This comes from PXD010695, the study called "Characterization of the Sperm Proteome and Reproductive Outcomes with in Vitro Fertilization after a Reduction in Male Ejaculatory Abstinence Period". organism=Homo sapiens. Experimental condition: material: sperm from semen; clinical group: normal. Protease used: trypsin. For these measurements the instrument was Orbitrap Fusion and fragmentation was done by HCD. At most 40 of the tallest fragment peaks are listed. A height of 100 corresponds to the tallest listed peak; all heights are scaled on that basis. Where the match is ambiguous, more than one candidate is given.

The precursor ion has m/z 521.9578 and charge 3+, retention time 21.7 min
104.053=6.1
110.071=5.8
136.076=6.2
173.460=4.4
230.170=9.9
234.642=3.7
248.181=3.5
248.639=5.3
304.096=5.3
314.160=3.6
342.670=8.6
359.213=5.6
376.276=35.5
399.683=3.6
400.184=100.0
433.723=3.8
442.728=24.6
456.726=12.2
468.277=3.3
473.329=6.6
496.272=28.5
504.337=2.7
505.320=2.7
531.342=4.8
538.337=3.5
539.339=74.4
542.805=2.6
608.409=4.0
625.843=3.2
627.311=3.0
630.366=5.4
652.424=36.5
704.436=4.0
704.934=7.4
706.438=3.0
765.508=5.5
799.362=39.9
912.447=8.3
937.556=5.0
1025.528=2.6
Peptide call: [TMT6plex]-EHMGDILYK[TMT6plex]
Estimated probability: 99%
Lower-ranked matches: -
Modified residues: a TMT 6/10/11-plex tag on the N-terminus and a TMT 6/10/11-plex tag on K9; Elemental formula: C65[13C]8H116N14[15N]2O19S; Calculated monoisotopic mass: 1562.8532 Da; Explained intensity: 81%; Taxon: Homo sapiens; Order taken from the database: none
Ion assignments:
- 104.053: immonium M
- 110.071: immonium H
- 136.076: immonium Y
- 230.170: whole tag
- 248.639: b2^2
- 304.096: internal MGD
- 314.160: b3^2
- 342.670: b4^2
- 359.213: b1
- 376.276: y1
- 400.184: b5^2
- 456.726: b6^2
- 468.277: a2
- 496.272: b2
- 539.339: y2
- 627.311: b3
- 652.424: y3
- 765.508: y4
- 799.362: b5
- 912.447: b6
- 937.556: y6
- 1025.528: b7